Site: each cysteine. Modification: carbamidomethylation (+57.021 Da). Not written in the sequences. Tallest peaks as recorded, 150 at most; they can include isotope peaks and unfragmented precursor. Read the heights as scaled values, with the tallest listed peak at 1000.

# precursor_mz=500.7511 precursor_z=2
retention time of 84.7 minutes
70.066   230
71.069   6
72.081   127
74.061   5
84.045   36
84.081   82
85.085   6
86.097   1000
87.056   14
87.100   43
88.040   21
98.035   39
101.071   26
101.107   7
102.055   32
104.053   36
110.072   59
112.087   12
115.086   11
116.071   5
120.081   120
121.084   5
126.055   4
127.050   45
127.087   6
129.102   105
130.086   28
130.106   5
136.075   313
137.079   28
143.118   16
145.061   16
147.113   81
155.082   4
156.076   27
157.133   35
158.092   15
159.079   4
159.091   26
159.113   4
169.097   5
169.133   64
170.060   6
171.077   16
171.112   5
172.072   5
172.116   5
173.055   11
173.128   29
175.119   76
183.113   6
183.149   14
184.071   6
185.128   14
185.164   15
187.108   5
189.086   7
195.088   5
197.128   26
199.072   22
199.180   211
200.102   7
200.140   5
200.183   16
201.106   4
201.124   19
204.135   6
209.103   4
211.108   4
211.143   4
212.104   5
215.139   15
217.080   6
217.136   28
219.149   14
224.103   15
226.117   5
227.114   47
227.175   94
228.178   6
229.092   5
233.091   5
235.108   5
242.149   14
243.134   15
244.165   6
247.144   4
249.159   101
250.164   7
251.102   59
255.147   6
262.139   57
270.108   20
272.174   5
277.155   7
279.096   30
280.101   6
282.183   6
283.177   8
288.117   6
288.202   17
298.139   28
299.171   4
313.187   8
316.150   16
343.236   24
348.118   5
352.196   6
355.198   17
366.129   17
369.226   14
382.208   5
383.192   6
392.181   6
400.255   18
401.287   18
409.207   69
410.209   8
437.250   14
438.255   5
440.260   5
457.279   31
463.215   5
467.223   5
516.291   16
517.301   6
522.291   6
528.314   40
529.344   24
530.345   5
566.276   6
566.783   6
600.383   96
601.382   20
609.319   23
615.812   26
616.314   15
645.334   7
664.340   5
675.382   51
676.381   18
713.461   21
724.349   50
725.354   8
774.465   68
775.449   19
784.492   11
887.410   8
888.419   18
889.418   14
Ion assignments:
imm(L/I): 86.097
imm(Y): 136.075
imm(F): 120.081
y1-H2O: 129.102
a2: 249.159
imm(K-NH3): 84.081
y1: 147.113
y3: 409.207
int YD-CO: 251.102
y2: 262.139
y6: 724.349
imm(L/I)+i: 87.100
int YD: 279.096
int SI-CO: 173.128
int DSI-H2O: 298.139
y1-NH3: 130.086
imm(Y)+i: 137.079
y5: 609.319
imm(D): 88.040
int SI: 201.124
int YDS: 366.129
int DSI: 316.150
y7: 887.410
y6+i: 725.354
y3+i: 410.209
imm(K): 101.107
a2+i: 250.164
b2: 277.155
int SI-H2O: 183.113
b3: 392.181
int YD+i: 280.101
y4: 522.291
imm(K-NH3)+i: 85.085
imm(F)+i: 121.084
int DSIF: 463.215
y1-H2O+i: 130.106
int YDS-H2O: 348.118
Ranked matches: {"LYDSIFDK": "99%"}
Modifications: none; Theoretical neutral mass: 999.4913 Da; Matched intensity: 50%; Bonds covered: 7 of 7; Measured neutral mass: 999.488 Da; Stretches of unproven order: none
Likely co-fragmented peptide: ESAIAQIIR, charge 2, m/z 500.79; its peaks: y1 175.119, b2 217.080, b3 288.117, y2 288.202, y3 401.287, y4 529.344, y5 600.383, y6 713.461

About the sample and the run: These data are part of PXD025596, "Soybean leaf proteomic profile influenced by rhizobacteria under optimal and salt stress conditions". Organism of origin: Glycine max. Recorded for this sample: material: leaf; setting: growth chamber, vermiculite; time: 28 days after planting. Enzymatic digestion was performed using trypsin. MS/MS acquired on Q Exactive HF.